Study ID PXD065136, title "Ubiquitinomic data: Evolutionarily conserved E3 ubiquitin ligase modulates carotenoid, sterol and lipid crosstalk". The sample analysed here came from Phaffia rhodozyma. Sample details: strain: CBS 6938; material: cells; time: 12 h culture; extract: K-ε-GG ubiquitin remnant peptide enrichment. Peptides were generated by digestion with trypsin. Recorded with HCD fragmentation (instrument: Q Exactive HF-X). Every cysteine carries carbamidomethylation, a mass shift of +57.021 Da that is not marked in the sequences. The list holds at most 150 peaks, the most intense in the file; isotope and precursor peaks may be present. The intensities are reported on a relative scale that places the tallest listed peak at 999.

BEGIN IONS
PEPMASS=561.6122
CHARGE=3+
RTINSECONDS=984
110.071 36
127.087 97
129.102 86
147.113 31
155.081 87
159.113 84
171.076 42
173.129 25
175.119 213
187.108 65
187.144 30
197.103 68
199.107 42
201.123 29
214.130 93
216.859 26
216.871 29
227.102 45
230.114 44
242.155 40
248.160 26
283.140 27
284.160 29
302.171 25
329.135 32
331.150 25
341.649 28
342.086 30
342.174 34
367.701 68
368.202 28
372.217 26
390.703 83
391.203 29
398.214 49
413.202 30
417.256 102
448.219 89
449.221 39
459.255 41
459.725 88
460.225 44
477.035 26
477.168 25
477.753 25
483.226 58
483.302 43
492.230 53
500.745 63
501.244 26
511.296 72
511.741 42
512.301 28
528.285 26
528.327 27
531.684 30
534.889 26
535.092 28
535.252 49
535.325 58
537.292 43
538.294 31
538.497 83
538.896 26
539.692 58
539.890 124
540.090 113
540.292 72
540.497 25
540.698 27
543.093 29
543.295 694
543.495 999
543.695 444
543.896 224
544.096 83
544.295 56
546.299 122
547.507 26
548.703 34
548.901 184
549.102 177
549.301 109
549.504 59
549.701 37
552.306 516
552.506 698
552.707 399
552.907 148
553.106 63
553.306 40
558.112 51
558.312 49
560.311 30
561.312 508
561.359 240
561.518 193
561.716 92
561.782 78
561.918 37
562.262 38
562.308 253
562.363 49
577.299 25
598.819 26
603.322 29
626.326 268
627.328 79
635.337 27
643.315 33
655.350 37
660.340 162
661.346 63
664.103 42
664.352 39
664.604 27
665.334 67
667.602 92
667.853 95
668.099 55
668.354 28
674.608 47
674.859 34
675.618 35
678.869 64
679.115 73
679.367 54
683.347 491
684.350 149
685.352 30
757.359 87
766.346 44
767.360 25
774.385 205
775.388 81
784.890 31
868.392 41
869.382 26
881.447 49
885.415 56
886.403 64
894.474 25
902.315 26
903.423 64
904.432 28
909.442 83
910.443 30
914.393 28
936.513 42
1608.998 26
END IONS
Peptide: GRPSLDGPENNEK(gg)R
How sure: confident
Chemical formula: C67H111N25O26
Monoisotopic mass: 1681.8132 Da
Error: +0.9 ppm
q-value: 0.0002
From protein: Uncharacterized protein (A0A0F7SQJ9)
Taxon: Phaffia rhodozyma
Observed mass: 1681.815 Da
Residues the ladder does not order: G1-R2, P3-S4
Matched peaks: 175.119 y1 | 197.103 b2-NH3 | 214.130 b2 | 342.174 b7^2 | 390.703 b8^2 | 391.203 b8^2 13C | 398.214 b4 | 413.202 internal PSLD | 417.256 y2 | 483.302 a5 | 492.230 y7-NH3^2 | 500.745 y7^2 | 501.244 y7^2 13C | 511.296 b5 | 512.301 b5 13C | 528.285 y3-H2O | 546.299 y3 | 626.326 b6 | 627.328 b6 13C | 643.315 y10^2 | 655.350 a7 | 660.340 y4 | 661.346 y4 13C | 665.334 b7-H2O | 683.347 b7 | 684.350 b7 13C | 685.352 b7 13C2 | 757.359 y5-NH3 | 774.385 y5 | 775.388 y5 13C | 881.447 a9 | 885.415 y6-H2O | 886.403 y6-NH3 | 903.423 y6 | 904.432 y6 13C | 909.442 b9 | 910.443 b9 13C